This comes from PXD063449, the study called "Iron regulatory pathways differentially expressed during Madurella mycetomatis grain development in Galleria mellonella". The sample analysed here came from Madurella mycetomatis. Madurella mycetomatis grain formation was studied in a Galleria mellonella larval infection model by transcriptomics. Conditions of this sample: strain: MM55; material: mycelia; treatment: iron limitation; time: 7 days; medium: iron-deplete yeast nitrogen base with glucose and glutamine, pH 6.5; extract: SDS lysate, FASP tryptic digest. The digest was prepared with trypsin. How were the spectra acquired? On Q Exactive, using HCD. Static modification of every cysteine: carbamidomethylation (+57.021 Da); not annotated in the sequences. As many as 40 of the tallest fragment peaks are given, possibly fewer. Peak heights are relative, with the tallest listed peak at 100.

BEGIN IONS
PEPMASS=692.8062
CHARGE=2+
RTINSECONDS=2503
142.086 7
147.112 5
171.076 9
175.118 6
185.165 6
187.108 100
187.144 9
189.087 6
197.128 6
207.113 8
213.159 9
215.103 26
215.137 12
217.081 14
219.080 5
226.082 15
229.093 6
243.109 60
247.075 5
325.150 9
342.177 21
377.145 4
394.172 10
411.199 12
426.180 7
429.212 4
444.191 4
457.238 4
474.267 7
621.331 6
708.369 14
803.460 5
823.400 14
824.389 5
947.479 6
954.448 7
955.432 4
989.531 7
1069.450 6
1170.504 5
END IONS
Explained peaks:
- 187.108: a_2+
- 215.103: b_2+
- 823.400: y_7+
- 708.369: y_6+
- 217.081: internal TD
- 474.267: y_4+
- 954.448: y_8+
- 621.331: y_5+
- 1069.450: y_9+
- 229.093: internal NN
- 189.087: internal TD-CO
- 247.075: internal DM
- 147.112: y_1+
- 219.080: internal DM-CO
- 1170.504: y_10+
- 457.238: y_4-NH3+
Assignment: DVTDMDSFNNVK 99%
PTMs: none
Formula: C57H89N15O23S
Theoretical neutral mass: 1383.5976 Da
Precursor mass error: +0.1 ppm
Intensity explained: 48%
Backbone bonds with an ion: 8 of 11
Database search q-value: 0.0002
Species: Madurella mycetomatis
Residues whose order the peaks leave open: D1-V2, N9-V11